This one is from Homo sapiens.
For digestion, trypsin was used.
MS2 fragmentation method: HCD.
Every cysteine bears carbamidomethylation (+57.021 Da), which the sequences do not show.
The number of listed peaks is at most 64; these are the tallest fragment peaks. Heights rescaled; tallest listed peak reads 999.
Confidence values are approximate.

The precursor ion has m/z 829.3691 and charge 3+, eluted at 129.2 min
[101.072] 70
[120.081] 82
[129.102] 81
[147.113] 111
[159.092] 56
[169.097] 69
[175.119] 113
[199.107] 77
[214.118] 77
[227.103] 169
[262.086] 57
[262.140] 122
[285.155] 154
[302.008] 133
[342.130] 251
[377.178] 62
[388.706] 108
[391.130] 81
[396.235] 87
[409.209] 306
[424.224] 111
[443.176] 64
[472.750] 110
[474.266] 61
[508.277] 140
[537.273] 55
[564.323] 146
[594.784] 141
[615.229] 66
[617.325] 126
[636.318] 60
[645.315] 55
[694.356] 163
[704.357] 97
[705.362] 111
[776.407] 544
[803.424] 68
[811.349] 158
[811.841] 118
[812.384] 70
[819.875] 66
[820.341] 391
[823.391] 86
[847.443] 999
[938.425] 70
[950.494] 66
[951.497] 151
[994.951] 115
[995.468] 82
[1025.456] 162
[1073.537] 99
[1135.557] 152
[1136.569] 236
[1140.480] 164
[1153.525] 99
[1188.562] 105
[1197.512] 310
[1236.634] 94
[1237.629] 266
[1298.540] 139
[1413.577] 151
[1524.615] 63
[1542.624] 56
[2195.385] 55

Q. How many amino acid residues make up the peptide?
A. A total of 23 residues.

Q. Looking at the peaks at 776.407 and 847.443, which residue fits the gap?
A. The peaks are 71.036 apart, matching alanine (A) with residue mass 71.037.

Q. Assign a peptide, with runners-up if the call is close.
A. APARPAPDAPEDTGDSDEWVFDK, fairly high

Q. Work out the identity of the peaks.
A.
147.113  y1
262.140  y2
409.209  y3
508.277  y4
694.356  y5
823.391  y6
938.425  y7
1025.456  y8
1140.480  y9
1197.512  y10
1298.540  y11
1413.577  y12
1542.624  y13
820.341  y14^2
169.097  b2
396.235  b4
564.323  b6
776.407  b8
388.706  b8^2
847.443  b9
424.224  b9^2
472.750  b10^2
1073.537  b11
537.273  b11^2
1188.562  b12
594.784  b12^2
645.315  b13^2
129.102  y1-18
1524.615  y13-18
199.107  internal PE-28
227.103  internal PE
342.130  internal PED
443.176  internal PEDT
615.229  internal PEDTGD
120.081  imm F
159.092  imm W

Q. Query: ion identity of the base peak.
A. Peak m/z 847.443 -> b9: the first 9 residues (APARPAPDA), charge 1+.